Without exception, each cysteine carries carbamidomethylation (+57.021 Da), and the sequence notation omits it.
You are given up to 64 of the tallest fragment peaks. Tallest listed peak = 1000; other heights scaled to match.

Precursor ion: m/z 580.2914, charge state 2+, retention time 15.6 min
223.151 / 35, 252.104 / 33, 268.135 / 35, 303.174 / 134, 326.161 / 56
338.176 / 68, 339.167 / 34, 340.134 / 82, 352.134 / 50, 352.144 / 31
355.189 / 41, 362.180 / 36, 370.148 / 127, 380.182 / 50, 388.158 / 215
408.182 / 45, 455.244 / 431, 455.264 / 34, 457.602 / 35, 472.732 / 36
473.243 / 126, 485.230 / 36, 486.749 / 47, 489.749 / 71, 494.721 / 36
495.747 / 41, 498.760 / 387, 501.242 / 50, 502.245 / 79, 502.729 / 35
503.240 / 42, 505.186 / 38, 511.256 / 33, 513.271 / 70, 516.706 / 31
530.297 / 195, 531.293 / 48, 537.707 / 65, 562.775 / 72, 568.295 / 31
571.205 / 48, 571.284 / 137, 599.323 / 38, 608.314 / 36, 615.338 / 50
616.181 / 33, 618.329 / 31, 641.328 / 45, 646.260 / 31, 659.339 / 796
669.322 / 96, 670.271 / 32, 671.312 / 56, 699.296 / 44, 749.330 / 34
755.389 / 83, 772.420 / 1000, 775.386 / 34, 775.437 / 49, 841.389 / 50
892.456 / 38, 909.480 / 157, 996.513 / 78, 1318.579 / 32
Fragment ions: 303.174: y2, 530.297: y4, 659.339: y5, 772.420: y6, 909.480: y7, 455.244: y7++, 996.513: y8, 498.760: y8++, 388.158: b3, 501.242: b4, 513.271: y4-NH3, 641.328: y5-H2O, 892.456: y7-NH3, 370.148: b3-H2O, 473.243: a4, 571.284: precursor-H2O++, 338.176: internal-SHL, 485.230: internal-ENIQ
Sequences that fit:
  YSHLENIQR 0.99
Mods: none; Backbone bonds with an ion: 6 of 8; Stretches of unproven order: N6-I7, Q8-R9

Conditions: The sample: organism: Macaca fascicularis; material: sperm. The proteins underwent trypsin digestion. Acquisition was done on timsTOF Pro.